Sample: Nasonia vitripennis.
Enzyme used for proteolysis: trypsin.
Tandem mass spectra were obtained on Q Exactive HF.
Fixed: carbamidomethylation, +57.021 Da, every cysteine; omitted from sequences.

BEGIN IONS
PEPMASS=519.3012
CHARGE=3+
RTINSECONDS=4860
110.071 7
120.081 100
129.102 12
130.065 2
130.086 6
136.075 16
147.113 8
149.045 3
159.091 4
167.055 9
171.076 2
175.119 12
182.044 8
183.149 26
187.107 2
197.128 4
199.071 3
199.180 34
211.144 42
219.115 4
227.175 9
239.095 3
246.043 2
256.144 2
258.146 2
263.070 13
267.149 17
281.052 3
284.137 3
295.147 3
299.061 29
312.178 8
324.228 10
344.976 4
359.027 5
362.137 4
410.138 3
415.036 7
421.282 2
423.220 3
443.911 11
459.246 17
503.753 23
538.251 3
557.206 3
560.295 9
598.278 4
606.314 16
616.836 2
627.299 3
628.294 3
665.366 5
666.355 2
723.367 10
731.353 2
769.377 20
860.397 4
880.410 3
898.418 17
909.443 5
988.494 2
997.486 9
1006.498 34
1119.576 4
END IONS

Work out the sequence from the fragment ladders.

The precursor is at m/z 519.3012, its charge is 3+, and its neutral mass is 1554.882 Da.

y ladder, starting at 19.018 for water plus a proton, read from the C-terminus:
y1 147.113: +128.095 = K
y3 423.220: +276.107 = a gap consistent with E + F
y4 538.251: +115.031 = D
y6 723.367: +185.116 = a gap consistent with G + K
y7 909.443: +186.076 = W
y8 1006.498: +97.055 = P
y9 1119.576: +113.078 = L/I
Intact peptide (MH+) less the final y ion: 436.31 = residues not identified by this step

b series from the N-terminal end, starting value H+ (1.007):
b2 227.175: +226.168 = possibly L/I + L/I
b3 324.228: +97.053 = P

Across the two ladders, b 324.228 to the complement of y 1119.576: 113.09 = L/I

Sequence with mass gaps: <gap 226.168>PLLPW<gap 185.116>D<gap 276.107>K. Each L may be isoleucine.

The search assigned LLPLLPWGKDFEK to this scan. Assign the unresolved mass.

LL weighs 226.168, for the gap of 226.168.
GK weighs 185.116, for the gap of 185.116.
FE weighs 276.111, for the gap of 276.107.
Total: 1554.881 Da calculated, 1554.882 Da from the precursor.

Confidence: 99%
Fragment matches:
ion	m/z
y1	147.113
y3	423.220
y4	538.251
y6	723.367
y7	909.443
y8	1006.498
y8²⁺	503.753
y9	1119.576
y9²⁺	560.295
y10²⁺	616.836
y11²⁺	665.366
y11³⁺	443.911
b2	227.175
b3	324.228
y1-H2O	129.102
y1-NH3	130.086
y2-H2O	258.146
y8-H2O	988.494
a2	199.180
int(LP-CO)	183.149
int(LP)	211.144
int(PW-CO)	256.144
int(PW)	284.137
int(PLLP)	421.282
int(PWGKDF)	731.353
immonium F	120.081
immonium W	159.091
Further peaks fit a co-eluting peptide: FFDM(ox)VEYFFHR (3+), giving y1 175.119, y2 312.178, y3 459.246, b4 557.206, y4 606.314, y5 769.377, y6 898.418, y7 997.486